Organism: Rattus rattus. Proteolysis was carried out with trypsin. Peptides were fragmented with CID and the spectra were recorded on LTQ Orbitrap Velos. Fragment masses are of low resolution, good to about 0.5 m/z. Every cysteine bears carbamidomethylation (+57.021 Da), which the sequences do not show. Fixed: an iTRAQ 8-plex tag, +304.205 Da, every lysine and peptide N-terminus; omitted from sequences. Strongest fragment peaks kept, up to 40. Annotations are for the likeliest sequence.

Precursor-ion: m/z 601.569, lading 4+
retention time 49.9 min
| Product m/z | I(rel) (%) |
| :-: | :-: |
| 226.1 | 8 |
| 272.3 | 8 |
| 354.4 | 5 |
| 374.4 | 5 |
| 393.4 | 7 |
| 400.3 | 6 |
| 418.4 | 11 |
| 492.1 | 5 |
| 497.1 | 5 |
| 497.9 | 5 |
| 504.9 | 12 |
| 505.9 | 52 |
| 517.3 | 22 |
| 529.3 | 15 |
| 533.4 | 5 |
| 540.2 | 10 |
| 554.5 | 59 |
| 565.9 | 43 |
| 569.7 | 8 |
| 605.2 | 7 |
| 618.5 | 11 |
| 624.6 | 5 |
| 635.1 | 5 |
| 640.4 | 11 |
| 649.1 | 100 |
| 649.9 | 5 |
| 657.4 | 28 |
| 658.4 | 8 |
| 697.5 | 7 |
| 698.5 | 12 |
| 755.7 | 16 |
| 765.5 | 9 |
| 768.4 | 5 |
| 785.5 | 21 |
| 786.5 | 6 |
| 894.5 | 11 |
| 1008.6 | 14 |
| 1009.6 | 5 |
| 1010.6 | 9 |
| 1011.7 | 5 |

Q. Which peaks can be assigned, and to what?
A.
y2: 272.3
y3: 400.3
y4: 529.3
y6: 657.4
y7: 785.5
y7^2: 393.4
y9: 1010.6
y9^2: 505.9
y10^2: 569.7
y12^2: 649.1
y13^2: 698.5
y14^2: 755.7
b1: 418.4
b2: 517.3
b3: 618.5
b4: 765.5
b5: 894.5
b6: 1008.6
b6^2: 504.9
b7^2: 554.5
b10^2: 697.5
y7-NH3: 768.4
b9-H2O^2: 624.6
y6+i: 658.4
y7+i: 786.5
b6+i: 1009.6
y9+i: 1011.7

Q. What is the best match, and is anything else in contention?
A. LVTFENVTGQPQQGAEQPR
Probability correct: 99%
Not ruled out: none found

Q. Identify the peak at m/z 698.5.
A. m/z 698.5, ion y13^2, the last 13 residues (VTGQPQQGAEQPR), charge 2+.

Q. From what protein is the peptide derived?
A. Protein transport protein Sec31A (Sec31a, Q9Z2Q1, Rattus norvegicus), residues 404 to 422.

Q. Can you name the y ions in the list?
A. y2, y3, y4, y6, y7, y9, y10, y12, y13 and y14.

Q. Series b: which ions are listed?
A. b1, b2, b3, b4, b5, b6, b7 and b10.